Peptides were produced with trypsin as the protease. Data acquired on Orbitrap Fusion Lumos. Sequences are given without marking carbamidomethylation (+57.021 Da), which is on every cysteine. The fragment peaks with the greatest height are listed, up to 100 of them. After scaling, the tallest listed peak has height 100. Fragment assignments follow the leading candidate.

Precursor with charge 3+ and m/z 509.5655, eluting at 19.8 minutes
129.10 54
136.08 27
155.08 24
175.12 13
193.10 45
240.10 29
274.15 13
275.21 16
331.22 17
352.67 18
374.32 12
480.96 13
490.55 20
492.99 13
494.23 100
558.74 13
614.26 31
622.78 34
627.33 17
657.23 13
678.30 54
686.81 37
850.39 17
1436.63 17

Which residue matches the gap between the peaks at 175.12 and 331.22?
Delta = 156.10; match: arginine (R) (residue mass 156.10).

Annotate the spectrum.
y8^2+	494.23
y11-NH3^2+	678.30
y11^2+	686.81
y10^2+	622.78
y10-NH3^2+	614.26
b2	155.08
y5^2+	352.67
y2	331.22
y1	175.12
y9^2+	558.74
int(PGEDEE)	657.23

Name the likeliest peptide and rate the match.
GPQQEPGEDEERR
Chance of being right: 0.99
Competing matches: none in contention

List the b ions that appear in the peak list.
b2.